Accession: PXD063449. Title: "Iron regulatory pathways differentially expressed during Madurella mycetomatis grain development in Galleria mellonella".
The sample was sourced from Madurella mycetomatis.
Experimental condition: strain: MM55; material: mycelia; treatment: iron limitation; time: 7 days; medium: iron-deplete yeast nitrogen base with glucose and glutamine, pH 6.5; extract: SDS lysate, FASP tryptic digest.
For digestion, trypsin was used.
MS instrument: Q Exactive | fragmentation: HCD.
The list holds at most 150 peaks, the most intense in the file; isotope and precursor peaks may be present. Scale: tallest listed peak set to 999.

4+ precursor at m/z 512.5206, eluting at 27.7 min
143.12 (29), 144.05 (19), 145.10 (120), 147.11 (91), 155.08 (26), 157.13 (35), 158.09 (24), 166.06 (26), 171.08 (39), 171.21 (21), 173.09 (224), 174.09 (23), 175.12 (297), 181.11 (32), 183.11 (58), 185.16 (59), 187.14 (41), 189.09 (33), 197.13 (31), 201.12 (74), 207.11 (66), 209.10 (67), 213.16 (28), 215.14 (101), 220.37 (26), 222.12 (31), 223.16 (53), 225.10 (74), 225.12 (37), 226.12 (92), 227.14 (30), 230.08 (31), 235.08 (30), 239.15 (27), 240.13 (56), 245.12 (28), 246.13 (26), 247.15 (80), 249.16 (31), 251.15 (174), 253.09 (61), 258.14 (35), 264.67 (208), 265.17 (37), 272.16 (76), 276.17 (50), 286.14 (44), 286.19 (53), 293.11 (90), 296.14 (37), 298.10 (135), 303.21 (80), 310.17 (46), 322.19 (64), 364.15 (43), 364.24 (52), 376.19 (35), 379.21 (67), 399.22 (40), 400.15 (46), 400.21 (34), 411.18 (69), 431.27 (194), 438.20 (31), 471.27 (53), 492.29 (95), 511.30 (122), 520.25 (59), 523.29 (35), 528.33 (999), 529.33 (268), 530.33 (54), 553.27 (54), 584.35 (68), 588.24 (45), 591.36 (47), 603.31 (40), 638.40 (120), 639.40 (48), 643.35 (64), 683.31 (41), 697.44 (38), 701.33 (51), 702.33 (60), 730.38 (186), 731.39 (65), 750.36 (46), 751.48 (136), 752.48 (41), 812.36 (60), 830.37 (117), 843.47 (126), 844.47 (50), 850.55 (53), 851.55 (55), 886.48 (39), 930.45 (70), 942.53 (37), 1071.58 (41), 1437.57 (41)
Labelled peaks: 175.12 (y1), 303.21 (y2), 431.27 (y3), 528.33 (y4), 264.67 (y4++), 643.35 (y5), 322.19 (y5++), 730.38 (y6), 843.47 (y7), 942.53 (y8), 1071.58 (y9), 276.17 (b2), 553.27 (b9++), 158.09 (y1-NH3), 286.19 (y2-NH3), 296.14 (internal SHA), 364.15 (internal AYE), 265.17 (y4++ iso1), 529.33 (y4 iso1), 530.33 (y4 iso2), 731.39 (y6 iso1), 844.47 (y7 iso1)
First choice: FKEISHAYEVLSDPQKR, very strong
Chemical formula: C92H143N25O28
Error: -0.1 ppm
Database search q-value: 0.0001
Protein's organism: Madurella mycetomatis
Order taken from the database: F1-K2, E3-Y8